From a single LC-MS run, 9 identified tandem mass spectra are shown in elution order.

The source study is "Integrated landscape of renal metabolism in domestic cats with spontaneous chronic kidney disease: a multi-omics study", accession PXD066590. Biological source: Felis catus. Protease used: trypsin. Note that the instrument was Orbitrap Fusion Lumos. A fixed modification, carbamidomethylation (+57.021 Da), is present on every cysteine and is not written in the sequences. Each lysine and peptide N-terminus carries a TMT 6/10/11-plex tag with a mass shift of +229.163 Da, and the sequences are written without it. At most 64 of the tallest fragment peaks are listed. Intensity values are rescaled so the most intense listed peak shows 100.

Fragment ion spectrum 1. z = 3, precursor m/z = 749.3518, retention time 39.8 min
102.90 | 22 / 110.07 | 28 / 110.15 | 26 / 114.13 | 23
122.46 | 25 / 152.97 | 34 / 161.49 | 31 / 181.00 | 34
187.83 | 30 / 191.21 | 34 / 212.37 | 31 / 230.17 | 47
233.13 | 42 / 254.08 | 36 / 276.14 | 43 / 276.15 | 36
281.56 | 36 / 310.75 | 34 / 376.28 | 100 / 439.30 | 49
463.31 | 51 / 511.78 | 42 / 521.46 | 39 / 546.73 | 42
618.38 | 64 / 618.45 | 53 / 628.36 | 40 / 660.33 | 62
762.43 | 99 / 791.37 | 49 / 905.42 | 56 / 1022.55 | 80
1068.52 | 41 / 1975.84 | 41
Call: MGGGGAMNM(+15.99)GDPYGSGGQK
How sure: 0.90
Order taken from the database: M1-A6, M9-D11, P12-Y13, G14-S15, G16-Q18
Peak annotations: 230.17 tag ion, 376.28 y1, 511.78 y8^2, 618.38 y4, 660.33 b6, 762.43 y6, 791.37 b7, 905.42 b8, 1022.55 y8

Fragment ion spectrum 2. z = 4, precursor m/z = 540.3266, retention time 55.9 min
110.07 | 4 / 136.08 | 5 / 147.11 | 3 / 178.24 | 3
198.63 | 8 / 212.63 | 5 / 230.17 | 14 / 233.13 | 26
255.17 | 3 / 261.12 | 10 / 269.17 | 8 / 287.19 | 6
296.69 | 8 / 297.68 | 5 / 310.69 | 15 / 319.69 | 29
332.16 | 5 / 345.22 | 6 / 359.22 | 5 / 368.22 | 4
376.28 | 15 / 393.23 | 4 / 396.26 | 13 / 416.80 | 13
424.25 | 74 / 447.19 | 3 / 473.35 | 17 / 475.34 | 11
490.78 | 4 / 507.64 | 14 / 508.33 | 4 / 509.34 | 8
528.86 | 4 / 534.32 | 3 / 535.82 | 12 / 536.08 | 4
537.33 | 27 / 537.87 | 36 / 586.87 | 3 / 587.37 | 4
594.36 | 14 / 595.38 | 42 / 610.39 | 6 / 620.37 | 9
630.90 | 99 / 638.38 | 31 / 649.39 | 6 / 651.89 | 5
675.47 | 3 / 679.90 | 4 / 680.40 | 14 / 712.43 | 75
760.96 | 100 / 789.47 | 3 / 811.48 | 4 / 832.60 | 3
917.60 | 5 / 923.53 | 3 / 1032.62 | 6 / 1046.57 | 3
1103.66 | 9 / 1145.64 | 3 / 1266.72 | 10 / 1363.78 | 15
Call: GHLTPYADELKVK
How sure: 0.99
Order taken from the database: none
Peak annotations: 110.07 imm H, 136.08 imm Y, 212.63 b2^2, 230.17 tag ion, 233.13 internal PY-28, 261.12 internal PY, 269.17 b3^2, 287.19 b1, 310.69 b4-18^2, 319.69 b4^2, 332.16 internal PYA, 359.22 b5-18^2, 368.22 b5^2, 376.28 y1, 396.26 a2, 416.80 y3^2, 424.25 b2, 447.19 internal PYAD, 473.35 y4^2, 475.34 y2, 507.64 y9^3, 509.34 a3, 528.86 y5-18^2, 535.82 precursor-18^4, 536.08 precursor-18^4 13C, 537.33 b3, 537.87 y5^2, 586.87 y6-17^2, 587.37 y6-17^2 13C, 595.38 y6^2, 610.39 a4, 620.37 b4-18, 630.90 y7^2, 638.38 b4, 712.43 y8^2, 760.96 y9^2, 811.48 y10^2, 832.60 y3

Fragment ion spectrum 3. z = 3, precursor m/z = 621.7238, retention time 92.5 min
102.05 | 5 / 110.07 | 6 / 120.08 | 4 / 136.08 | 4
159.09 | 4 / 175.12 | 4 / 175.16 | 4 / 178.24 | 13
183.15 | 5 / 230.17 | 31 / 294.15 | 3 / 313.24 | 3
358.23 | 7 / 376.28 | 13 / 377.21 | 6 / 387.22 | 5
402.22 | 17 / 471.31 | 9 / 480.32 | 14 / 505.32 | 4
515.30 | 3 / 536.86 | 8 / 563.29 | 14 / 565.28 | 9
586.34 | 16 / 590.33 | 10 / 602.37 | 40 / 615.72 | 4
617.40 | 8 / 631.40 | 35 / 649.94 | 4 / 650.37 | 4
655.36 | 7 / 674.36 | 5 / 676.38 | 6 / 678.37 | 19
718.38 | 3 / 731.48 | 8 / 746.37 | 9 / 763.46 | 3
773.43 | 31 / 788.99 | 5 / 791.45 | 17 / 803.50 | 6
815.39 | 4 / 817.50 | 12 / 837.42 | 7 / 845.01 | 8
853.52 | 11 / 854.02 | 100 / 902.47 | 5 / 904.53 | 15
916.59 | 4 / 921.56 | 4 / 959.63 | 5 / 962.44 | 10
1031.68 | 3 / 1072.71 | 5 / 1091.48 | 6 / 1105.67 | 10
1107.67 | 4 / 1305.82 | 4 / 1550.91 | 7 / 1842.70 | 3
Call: GDYLILKPEK
How sure: 0.99
Order taken from the database: none
Peak annotations: 102.05 imm E, 136.08 imm Y, 230.17 tag ion, 376.28 y1, 402.22 b2, 471.31 y4-18^2, 480.32 y4^2, 505.32 y2, 536.86 y5^2, 565.28 b3, 602.37 y3, 615.72 precursor-18^3, 631.40 b7^2, 649.94 y7^2, 650.37 a4, 678.37 b4, 731.48 y8^2, 763.46 a5, 788.99 y9^2, 791.45 b5, 904.53 b6, 959.63 y4, 1072.71 y5

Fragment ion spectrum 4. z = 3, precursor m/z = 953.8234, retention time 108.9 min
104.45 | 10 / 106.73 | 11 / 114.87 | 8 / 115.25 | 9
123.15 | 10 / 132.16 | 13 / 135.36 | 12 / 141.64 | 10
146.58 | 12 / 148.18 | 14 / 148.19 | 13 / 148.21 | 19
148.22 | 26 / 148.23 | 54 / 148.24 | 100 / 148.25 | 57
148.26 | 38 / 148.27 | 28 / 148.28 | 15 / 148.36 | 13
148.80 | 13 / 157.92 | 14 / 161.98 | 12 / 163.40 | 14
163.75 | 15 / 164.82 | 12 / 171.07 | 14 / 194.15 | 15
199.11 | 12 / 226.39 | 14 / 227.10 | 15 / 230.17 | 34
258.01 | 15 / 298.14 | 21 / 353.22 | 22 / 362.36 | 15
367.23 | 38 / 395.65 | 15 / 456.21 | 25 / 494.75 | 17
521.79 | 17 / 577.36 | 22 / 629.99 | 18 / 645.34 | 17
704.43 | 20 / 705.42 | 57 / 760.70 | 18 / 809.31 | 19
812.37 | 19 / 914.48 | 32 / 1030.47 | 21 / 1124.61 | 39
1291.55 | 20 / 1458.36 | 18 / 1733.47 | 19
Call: HPLQPEEQEVGFDPLSSYSNK
How sure: 0.90
Order taken from the database: P2-L3, P5-D13, P14-L15, S16-K21
Peak annotations: 230.17 tag ion, 353.22 b4^2, 367.23 b1, 577.36 b3, 705.42 b4, 914.48 y6, 1124.61 y8

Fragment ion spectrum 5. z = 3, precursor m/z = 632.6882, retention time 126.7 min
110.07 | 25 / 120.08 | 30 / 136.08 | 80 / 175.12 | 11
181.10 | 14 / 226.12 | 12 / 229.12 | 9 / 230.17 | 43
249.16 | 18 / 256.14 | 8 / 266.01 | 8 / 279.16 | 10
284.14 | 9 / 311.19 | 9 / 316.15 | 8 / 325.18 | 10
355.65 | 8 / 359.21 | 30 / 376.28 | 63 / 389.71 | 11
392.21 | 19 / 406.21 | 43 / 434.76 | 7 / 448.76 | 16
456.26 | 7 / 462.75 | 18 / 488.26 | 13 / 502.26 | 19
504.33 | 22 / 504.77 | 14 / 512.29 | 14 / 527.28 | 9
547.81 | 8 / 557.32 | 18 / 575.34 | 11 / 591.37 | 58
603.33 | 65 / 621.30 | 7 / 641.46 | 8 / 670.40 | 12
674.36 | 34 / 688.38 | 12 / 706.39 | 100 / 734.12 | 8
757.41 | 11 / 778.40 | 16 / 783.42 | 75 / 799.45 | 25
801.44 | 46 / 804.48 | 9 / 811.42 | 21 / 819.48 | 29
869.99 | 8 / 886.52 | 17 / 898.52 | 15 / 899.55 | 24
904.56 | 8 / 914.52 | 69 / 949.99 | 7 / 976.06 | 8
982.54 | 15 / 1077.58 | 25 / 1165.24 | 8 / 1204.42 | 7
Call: EPFPTIYIDSQK
How sure: 0.99
Order taken from the database: P4-T5
Peak annotations: 120.08 imm F, 136.08 imm Y, 229.12 internal ID, 230.17 tag ion, 316.15 internal IDS, 359.21 b1, 376.28 y1, 456.26 b2, 504.33 y2, 575.34 a3, 591.37 y3, 603.33 b3, 688.38 y4-18, 706.39 y4, 783.42 b5-18, 801.44 b5, 819.48 y5, 886.52 a6, 914.52 b6, 982.54 y6, 1077.58 b7

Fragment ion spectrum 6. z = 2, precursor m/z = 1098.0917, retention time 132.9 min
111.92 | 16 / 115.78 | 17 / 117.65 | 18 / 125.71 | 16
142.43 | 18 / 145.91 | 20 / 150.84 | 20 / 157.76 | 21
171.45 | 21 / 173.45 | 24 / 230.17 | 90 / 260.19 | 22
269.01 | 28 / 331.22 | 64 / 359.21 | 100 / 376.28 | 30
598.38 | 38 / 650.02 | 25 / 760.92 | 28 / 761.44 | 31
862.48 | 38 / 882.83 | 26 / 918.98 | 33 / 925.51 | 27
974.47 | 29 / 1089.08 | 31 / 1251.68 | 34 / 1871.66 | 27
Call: EPGLGFNFELTEQQK
How sure: 0.90
Order taken from the database: P2-N7, F8-L10, E12-Q14
Peak annotations: 230.17 tag ion, 331.22 a1, 359.21 b1, 376.28 y1, 761.44 y4, 862.48 y5, 1089.08 precursor-18^2, 1251.68 y8

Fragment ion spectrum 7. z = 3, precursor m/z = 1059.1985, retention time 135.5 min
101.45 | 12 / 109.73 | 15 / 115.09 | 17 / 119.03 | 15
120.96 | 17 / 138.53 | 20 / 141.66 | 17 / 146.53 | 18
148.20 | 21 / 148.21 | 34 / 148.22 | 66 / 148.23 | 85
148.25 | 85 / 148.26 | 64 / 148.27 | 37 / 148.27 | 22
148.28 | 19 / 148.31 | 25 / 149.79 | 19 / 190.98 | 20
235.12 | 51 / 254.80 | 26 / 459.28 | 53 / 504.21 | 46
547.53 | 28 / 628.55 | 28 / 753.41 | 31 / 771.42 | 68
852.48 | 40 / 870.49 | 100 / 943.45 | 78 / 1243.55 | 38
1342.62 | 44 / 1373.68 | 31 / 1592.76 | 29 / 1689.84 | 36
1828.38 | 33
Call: QTPQSVPYQDLPHLVNADGQYLFCR
How sure: 0.90
Order taken from the database: Q1-T2, P3-S5, P7-D10, L11-P12, H13-L14, N16-D18, G19-R25
Peak annotations: 459.28 b2, 504.21 internal PYQD, 753.41 b5-18, 771.42 b5, 852.48 b6-18, 870.49 b6, 943.45 y7, 1243.55 y10, 1342.62 y11, 1373.68 b10, 1592.76 y13

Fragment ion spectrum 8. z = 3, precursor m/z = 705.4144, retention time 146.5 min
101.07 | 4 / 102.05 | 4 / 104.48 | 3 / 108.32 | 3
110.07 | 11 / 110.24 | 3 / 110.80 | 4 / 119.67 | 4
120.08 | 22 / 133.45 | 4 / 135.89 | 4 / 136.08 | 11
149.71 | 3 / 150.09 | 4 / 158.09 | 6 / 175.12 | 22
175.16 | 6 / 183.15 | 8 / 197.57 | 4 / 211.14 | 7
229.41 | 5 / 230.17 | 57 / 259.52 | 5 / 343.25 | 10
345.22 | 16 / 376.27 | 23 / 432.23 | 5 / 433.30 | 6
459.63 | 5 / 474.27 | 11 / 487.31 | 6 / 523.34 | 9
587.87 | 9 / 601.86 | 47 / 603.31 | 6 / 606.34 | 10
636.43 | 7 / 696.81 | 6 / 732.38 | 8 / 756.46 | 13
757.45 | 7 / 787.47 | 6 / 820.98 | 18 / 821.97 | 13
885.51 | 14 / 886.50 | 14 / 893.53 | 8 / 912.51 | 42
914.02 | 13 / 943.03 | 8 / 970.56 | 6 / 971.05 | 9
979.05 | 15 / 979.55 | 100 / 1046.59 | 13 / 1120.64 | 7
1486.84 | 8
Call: LEEMLKPLVEEGLR
How sure: 0.99
Order taken from the database: L5-K6, P7-V9
Peak annotations: 102.05 imm E, 158.09 y1-17, 175.12 y1, 230.17 tag ion, 343.25 b1, 345.22 y3, 474.27 y4, 601.86 b6^2, 603.31 y5, 732.38 b4, 756.46 b9^2, 757.45 y11^2, 820.98 b10^2, 821.97 y12^2, 885.51 b11^2, 886.50 y13^2, 912.51 y8, 914.02 b12^2, 970.56 b13^2

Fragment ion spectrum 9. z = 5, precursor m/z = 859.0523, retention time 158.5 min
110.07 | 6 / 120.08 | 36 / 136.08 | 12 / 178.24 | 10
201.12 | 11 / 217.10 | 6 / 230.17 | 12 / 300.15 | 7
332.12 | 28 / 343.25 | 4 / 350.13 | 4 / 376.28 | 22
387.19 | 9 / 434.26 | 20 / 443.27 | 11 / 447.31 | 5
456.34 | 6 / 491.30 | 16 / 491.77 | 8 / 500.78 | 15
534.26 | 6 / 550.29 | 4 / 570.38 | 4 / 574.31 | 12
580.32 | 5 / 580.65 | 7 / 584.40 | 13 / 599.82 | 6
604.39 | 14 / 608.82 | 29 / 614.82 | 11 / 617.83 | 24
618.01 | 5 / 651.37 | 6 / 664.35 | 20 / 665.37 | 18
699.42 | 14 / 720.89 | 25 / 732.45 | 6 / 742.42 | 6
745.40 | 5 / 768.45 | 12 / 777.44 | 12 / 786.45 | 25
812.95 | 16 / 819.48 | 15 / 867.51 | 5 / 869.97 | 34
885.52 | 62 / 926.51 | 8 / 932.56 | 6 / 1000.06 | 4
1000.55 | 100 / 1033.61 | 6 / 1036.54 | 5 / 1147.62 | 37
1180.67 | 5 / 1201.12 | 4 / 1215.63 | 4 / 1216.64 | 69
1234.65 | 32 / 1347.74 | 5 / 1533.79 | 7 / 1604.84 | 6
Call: VGLPNHDHEVLLANIFCAEAYYQNLFTLSQLDK
How sure: 0.99
Order taken from the database: V1-H8, C17-A20, Y21-L25
Peak annotations: 110.07 imm H, 120.08 imm F, 136.08 imm Y, 230.17 tag ion, 376.28 y1, 491.30 y2, 550.29 b8^2, 580.32 b14^3, 580.65 b14^3 13C, 604.39 y3, 614.82 b9^2, 618.01 b15^3, 664.35 b10^2, 720.89 b11^2, 732.45 y4, 777.44 b12^2, 812.95 b13^2, 819.48 y5, 869.97 b14^2, 926.51 b15^2, 932.56 y6, 1000.06 b16^2, 1033.61 y7, 1180.67 y8, 1215.63 b20^2